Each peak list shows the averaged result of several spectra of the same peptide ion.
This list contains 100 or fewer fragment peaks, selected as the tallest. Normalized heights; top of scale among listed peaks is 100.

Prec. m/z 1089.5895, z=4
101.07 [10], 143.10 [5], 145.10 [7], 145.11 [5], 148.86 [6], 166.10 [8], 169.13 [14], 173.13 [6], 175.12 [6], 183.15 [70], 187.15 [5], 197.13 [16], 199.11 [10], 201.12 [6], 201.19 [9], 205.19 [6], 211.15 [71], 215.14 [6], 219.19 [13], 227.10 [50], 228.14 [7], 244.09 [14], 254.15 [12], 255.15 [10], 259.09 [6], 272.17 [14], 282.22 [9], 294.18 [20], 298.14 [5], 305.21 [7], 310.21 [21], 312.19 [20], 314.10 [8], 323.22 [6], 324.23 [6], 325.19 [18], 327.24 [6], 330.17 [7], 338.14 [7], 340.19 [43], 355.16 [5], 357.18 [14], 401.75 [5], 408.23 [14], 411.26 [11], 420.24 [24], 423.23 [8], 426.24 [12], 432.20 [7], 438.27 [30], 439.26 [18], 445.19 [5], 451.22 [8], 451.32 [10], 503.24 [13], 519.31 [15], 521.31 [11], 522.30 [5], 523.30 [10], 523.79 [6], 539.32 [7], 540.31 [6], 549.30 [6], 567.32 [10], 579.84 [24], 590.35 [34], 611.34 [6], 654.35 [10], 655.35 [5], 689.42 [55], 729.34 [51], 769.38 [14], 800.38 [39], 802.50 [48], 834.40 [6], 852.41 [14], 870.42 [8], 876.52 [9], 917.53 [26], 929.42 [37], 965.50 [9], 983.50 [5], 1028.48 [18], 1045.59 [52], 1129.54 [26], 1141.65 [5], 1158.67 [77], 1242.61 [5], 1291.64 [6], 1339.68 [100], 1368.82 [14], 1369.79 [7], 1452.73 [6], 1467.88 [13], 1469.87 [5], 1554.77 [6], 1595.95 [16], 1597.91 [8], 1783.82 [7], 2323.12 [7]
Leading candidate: [+304.2054]-DVAVLN[+0.9840]QLPLVQPEIVPVGATIDDTLPITVEAPEAC[+57.0215]PR
Certainty: 0.99
Next best: n/a
PTMs: an iTRAQ 8-plex tag on the N-terminus, deamidation on N6 and carbamidomethylation on C36 | Matched intensity: 78% | Protein match: Phenylalanine--tRNA ligase beta subunit (pheT, P07395) | Organism: Escherichia coli
What each peak is: 101.07 imm. Q, 169.13 internal VP-CO, 173.13 internal TV-CO, 175.12 y1+, 183.15 internal LP-CO, 187.15 internal TI-CO, 197.13 internal VP, 199.11 internal PE-CO, 201.12 internal TV, 211.15 internal LP, 215.14 internal TI, 227.10 internal PE, 228.14 internal VQ, 244.09 internal N[+0.9840]Q, 254.15 internal PVG, 255.15 y2-NH3+, 272.17 y2+, 294.18 internal TLP-H2O, 298.14 internal EAP, 305.21 tag ion, 310.21 internal PLV, 312.19 internal TLP, 324.23 internal LPL, 325.19 internal VQP, 330.17 internal TID, 340.19 internal PEI, 355.16 internal QPE, 357.18 internal LN[+0.9840]Q, 411.26 internal PITV, 420.24 b1+, 426.24 internal PVGAT, 432.20 y3+, 438.27 internal PLVQ, 439.26 internal PEIV, 445.19 internal TIDD, 503.24 y4+, 519.31 b2+, 539.32 internal PVGATI, 540.31 internal PITVE, 590.35 b3+, 611.34 internal PITVEA, 689.42 b4+, 729.34 y6+, 800.38 y7+, 802.50 b5+, 917.53 b6+, 929.42 y8+, 1028.48 y9+, 1045.59 b7+, 1129.54 y10+, 1141.65 b8-NH3+, 1158.67 b8+, 1242.61 y11+, 1339.68 y12+, 1368.82 b10+, 1467.88 b11+, 1595.95 b12+

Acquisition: Organism: Escherichia coli. Fragmentation technique: HCD.